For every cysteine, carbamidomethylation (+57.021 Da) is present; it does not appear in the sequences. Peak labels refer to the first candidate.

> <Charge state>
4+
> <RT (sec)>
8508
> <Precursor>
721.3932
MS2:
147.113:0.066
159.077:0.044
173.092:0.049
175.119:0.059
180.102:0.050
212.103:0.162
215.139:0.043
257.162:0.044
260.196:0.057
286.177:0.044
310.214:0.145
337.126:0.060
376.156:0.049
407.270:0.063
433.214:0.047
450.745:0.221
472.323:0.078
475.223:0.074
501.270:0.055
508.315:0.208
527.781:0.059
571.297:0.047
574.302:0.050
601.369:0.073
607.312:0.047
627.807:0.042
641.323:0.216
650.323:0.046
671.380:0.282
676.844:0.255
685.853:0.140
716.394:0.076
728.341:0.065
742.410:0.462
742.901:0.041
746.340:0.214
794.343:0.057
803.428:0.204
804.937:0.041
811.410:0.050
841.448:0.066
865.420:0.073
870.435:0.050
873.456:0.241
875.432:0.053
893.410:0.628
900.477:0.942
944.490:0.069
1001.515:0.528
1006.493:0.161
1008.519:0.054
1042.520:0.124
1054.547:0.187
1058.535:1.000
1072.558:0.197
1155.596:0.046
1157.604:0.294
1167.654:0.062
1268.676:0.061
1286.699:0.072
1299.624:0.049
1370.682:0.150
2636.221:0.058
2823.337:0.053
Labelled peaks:
175.119,y1+ +R
472.323,y4+ +VVV
601.369,y5+ +E
716.394,y6+ +D
803.428,y7+ +S
900.477,y8+ +P
450.745,y8++
1001.515,y9+ +T
501.270,y9++
1072.558,y10+ +A
1286.699,y12+ +TL
159.077,b2+ +AS
841.448,b8+
650.323,b12++
1370.682,b13+ +A
685.853,b13++
257.162,y2-NH3+
1054.547,y10-H2O+
527.781,y10-H2O++
1167.654,y11-H2O+
1268.676,y12-H2O+
212.103,b3-H2O+
641.323,b12-H2O++
676.844,b13-H2O++
173.092,int. TA
215.139,int. LT
286.177,int. TAI
Top hit: ASAVENLREEVTAILTLATPSDEVVVR (prob. 0.99)
PTMs: none
Molecular formula: C124H212N34O44
Calculated mass: 2881.5397 Da
Mass error: +1.4 ppm
Explained intensity: 44%
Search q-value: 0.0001
Protein's organism: Bdellovibrio bacteriovorus
Another precursor seems to contribute: LM[+15.9949]DVVDGFIVGGAMAYTFLK [z=3] - y1+ 147.113, y2+ 260.196, b3+ 376.156, b4+ 475.223, y4+ 508.315, y5+ 671.380, y6+ 742.410, b7+ 746.340, y7+ 873.456, b8+ 893.410, y8+ 944.490, b9+ 1006.493, y10+ 1058.535, y11+ 1157.604

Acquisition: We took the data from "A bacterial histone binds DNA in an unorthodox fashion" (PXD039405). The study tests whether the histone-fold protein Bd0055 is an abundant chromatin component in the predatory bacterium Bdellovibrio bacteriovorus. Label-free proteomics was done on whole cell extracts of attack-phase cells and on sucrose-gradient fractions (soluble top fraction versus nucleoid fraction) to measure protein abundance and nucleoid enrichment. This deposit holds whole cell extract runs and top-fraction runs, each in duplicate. Experimental condition: organism: Bdellovibrio bacteriovorus; material: cells; extract: whole cell extract; method: Q Exactive, HCD, 120 min gradient. Cleavage enzyme: trypsin. Fragmentation = HCD.